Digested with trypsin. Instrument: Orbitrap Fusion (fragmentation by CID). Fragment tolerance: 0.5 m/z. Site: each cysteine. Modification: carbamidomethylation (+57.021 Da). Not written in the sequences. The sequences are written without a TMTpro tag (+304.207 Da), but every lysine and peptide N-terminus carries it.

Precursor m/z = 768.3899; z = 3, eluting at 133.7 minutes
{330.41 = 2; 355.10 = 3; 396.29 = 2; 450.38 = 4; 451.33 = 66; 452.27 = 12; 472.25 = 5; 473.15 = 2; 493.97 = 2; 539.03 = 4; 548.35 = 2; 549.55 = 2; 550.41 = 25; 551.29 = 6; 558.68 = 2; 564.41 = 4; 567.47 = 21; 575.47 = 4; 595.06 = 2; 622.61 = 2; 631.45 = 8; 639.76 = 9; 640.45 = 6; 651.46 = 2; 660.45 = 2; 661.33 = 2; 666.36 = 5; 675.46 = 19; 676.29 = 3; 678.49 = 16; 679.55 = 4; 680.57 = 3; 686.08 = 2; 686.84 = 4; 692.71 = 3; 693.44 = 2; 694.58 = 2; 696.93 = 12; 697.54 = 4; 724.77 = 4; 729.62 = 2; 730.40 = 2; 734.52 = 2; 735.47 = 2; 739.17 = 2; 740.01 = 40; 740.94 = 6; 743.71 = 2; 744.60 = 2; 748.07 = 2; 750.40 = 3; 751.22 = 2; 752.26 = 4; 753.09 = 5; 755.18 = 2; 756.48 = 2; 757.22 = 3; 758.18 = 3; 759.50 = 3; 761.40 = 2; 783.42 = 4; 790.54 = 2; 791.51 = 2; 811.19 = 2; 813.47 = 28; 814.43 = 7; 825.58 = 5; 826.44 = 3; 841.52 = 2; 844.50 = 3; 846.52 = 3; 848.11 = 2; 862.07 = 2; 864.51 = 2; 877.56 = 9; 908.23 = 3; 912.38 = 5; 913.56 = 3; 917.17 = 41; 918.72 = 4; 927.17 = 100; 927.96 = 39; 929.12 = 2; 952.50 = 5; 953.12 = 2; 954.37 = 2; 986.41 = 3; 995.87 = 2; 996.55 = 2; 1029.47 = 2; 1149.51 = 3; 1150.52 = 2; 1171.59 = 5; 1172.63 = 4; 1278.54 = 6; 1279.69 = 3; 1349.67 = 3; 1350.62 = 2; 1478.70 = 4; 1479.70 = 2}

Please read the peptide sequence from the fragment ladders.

Neutral precursor mass: 2302.148 Da, from m/z 768.3899 at charge 3+.

y series read C-terminus first; origin at water plus a proton (19.018):
y1 451.33: +432.31 = K(+304.21)
y2 550.41: +99.08 = V
y3 678.49: +128.08 = Q
y4 825.58: +147.09 = F
MH+ minus the last y ion: 1477.58 = a gap (residues unknown)

Start at 1.007 (a proton) and follow the b series from the N-terminus:
b ion 986.41: +985.40 = a gap (residues unknown)
b ion 1149.51: +163.10 = Y
b ion 1278.54: +129.03 = E
b ion 1349.67: +71.13 = A
b ion 1478.70: +129.03 = E

The steps fix {985.40}YEAEFQVK, where a mass stands for residues that they leave open.

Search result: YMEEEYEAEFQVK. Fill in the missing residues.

The gap of 985.40 is [+304.2071]-YMEEE, calculated 985.439.
The whole peptide comes to 2302.132 Da, against 2302.148 measured.

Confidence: almost certain
Ion assignments:
m/z 451.33: y1
m/z 550.41: y2
m/z 678.49: y3
m/z 825.58: y4
m/z 986.41: b5
m/z 1149.51: b6
m/z 575.47: b6^2
m/z 1278.54: b7
m/z 639.76: b7^2
m/z 1349.67: b8
m/z 675.46: b8^2
m/z 1478.70: b9
m/z 740.01: b9^2
m/z 813.47: b10^2
m/z 877.56: b11^2
m/z 927.17: b12^2
m/z 666.36: b8-H2O^2
m/z 452.27: y1 M+1
m/z 551.29: y2 M+1
m/z 679.55: y3 M+1
m/z 826.44: y4 M+1
m/z 1150.52: b6 M+1
m/z 1279.69: b7 M+1
m/z 1350.62: b8 M+1
m/z 1479.70: b9 M+1